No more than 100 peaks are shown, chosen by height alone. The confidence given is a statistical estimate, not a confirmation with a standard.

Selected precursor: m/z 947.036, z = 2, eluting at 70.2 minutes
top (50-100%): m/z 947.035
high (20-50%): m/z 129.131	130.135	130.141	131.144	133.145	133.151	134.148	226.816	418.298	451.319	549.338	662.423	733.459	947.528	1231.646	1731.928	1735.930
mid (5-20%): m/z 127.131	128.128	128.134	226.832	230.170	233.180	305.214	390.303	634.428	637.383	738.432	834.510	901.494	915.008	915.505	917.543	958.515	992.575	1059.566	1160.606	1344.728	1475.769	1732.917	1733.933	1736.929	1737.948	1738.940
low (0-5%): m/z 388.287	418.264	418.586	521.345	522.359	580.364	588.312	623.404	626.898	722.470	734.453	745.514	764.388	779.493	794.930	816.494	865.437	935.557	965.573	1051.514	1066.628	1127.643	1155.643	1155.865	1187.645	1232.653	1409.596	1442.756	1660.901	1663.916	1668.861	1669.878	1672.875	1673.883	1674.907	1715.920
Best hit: [TMTpro]-IMIATTGYTGEK[TMTpro] (confidence 0.99)
Modified residues: a TMTpro tag on the N-terminus and a TMTpro tag on K12; Chemical formula: C72[13C]14H143N15[15N]4O25S; Intensity explained: 74%; Bond coverage: 11 of 11; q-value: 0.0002; Neutral mass: 1892.057 Da; Order not fixed by the main ion series: none
Identified fragments: 451.319: y1, 580.364: y2, 637.383: y3, 738.432: y4, 901.494: y5, 958.515: y6, 1059.566: y7, 1160.606: y8, 1231.646: y9, 1344.728: y10, 1475.769: y11, 418.298: b1, 549.338: b2, 662.423: b3, 733.459: b4, 834.510: b5, 935.557: b6, 992.575: b7, 1155.643: b8, 1442.756: b11, 816.494: b5-H2O, 917.543: b6-H2O, 390.303: a1, 521.345: a2, 634.428: a3, 1127.643: a8, 947.035: precursor^2, 305.214: whole tag, 127.131: reporter ion, 128.128: reporter ion, 128.134: reporter ion, 129.131: reporter ion, 130.135: reporter ion, 130.141: reporter ion, 131.144: reporter ion, 133.145: reporter ion, 133.151: reporter ion, 134.148: reporter ion, 947.528: precursor^2+i, 1232.653: y9+i

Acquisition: The sample under study is from Bdellovibrio bacteriovorus HD100. Sample details: strain: HD100 and K-12 MG1655; material: cell pellet; genotype: wild type; medium: Ca/HEPES buffer. Protein cleavage by trypsin. What were the spectra measured on? Orbitrap Fusion Lumos.